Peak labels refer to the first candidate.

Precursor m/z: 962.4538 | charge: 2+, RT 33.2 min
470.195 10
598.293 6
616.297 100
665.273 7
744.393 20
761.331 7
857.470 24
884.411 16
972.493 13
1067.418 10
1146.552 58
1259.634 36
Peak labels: 598.29: y(6)-H2O, 616.30: y(6), 665.27: b(6), 744.39: y(7), 761.33: b(7)-NH3, 857.47: y(8), 884.41: y(15)++, 972.49: y(9), 1067.42: b(9), 1146.55: y(10), 1259.63: y(11)
Ranking: {"GVC(cam)SNFLC(pam)DLKPGDEAK": "toss-up, 40%", "anything else": "toss-up, 60%"}

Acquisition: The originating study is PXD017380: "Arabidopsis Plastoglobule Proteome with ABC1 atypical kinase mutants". The sample was prepared from Arabidopsis thaliana. Conditions of this sample: strain: Col-0; time: 2.5 weeks growth; medium: soil, 16 hour photoperiod. Digestion of the proteins employed trypsin. Measurements were performed with Q Exactive as the instrument.